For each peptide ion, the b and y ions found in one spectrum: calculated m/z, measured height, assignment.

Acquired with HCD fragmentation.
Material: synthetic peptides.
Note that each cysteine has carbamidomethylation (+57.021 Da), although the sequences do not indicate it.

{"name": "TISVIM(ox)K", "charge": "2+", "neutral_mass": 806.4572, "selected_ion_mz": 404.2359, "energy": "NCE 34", "Mz": [147.113,215.139,294.148,302.171,407.232], "intensity": [100,29,3,1,2], "assignment": ["y(1)","b(2)","y(2)","b(3)","y(3)"]}

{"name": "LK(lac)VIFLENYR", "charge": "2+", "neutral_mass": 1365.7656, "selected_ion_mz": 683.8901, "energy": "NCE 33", "Mz": [175.119,314.207,338.182,413.276,452.225,581.268,694.352,841.420,954.504,1053.573,1253.689], "intensity": [11,66,2,29,8,12,19,53,72,100,4], "assignment": ["y(1)","b(2)","y(2)","b(3)","y(3)","y(4)","y(5)","y(6)","y(7)","y(8)","y(9)"]}

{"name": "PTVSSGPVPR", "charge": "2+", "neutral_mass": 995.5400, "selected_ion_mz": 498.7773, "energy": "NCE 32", "Mz": [175.119,199.108,272.172,298.176,306.677,385.208,468.293,472.240,525.314,529.262,612.346,699.378,725.383,798.447,899.495], "intensity": [100,34,14,7,2,9,8,1,16,1,19,51,1,40,31], "assignment": ["y(1)","b(2)","y(2)","b(3)","y(6)++","b(4)","y(4)","b(5)","y(5)","b(6)","y(6)","y(7)","b(8)","y(8)","y(9)"]}

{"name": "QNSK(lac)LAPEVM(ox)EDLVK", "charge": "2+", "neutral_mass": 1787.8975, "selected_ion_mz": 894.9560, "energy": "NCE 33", "Mz": [147.113,243.109,530.257,643.341,811.431,849.439,978.481,1146.571,1259.655,1546.803], "intensity": [2,100,5,5,1,2,2,90,23,6], "assignment": ["y(1)","b(2)","b(4)","b(5)","b(7)","y(7)","y(8)","y(10)","y(11)","y(13)"]}

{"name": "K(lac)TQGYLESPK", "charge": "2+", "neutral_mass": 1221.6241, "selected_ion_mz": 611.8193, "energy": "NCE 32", "Mz": [147.113,244.166,302.171,331.198,460.240,461.237,487.251,511.761,573.324,650.314,736.388,763.398,793.409,921.468,979.473,1022.515], "intensity": [93,49,41,50,13,9,4,6,29,4,17,1,74,100,6,41], "assignment": ["y(1)","y(2)","b(2)","y(3)","y(4)","y(8)++","b(4)","y(9)++","y(5)","b(5)","y(6)","b(6)","y(7)","y(8)","b(8)","y(9)"]}

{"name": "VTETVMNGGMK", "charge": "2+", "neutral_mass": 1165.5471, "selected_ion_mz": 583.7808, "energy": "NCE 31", "Mz": [147.113,201.123,278.153,330.166,335.175,368.678,392.196,431.214,506.239,530.282,637.280,661.323,736.348,837.396,966.438,1020.449,1067.486], "intensity": [28,78,8,8,7,5,26,13,41,3,85,1,53,75,100,1,18], "assignment": ["y(1)","b(2)","y(2)","b(3)","y(3)","y(7)++","y(4)","b(4)","y(5)","b(5)","y(6)","b(6)","y(7)","y(8)","y(9)","b(10)","y(10)"]}

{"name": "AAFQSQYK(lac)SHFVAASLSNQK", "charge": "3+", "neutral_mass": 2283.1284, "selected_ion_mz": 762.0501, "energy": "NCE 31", "Mz": [143.081,147.113,195.111,275.171,290.150,389.214,418.208,476.246,505.241,542.259,601.320,633.299,644.836,676.362,733.857,744.894,747.400,818.437,826.426,890.455,917.505,933.971,996.479,1064.573,1288.664], "intensity": [35,82,11,16,23,13,3,10,14,5,1,3,3,16,3,20,19,28,31,24,60,100,2,26,9], "assignment": ["b(2)","y(1)","y(3)++","y(2)","b(3)","y(3)","b(4)","y(4)","b(5)","b(9)++","y(11)++","b(6)","y(12)++","y(6)","b(12)++","y(13)++","y(7)","y(8)","y(14)++","y(15)++","y(9)","y(16)++","b(8)","y(10)","y(12)"]}

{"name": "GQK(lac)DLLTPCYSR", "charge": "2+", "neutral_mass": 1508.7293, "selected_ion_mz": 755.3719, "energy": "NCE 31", "Mz": [175.119,186.087,262.151,386.203,425.214,463.253,501.230,562.774,614.314,624.800,662.832,727.398,828.446,896.429,1009.514,1085.530,1124.541,1248.593,1324.657], "intensity": [71,91,44,100,14,3,38,5,33,6,10,11,11,6,2,2,7,1,3], "assignment": ["y(1)","b(2)","y(2)","b(3)","y(3)","b(8)++","b(4)","y(9)++","b(5)","b(10)++","y(10)++","b(6)","b(7)","y(7)","y(8)","b(9)","y(9)","b(10)","y(10)"]}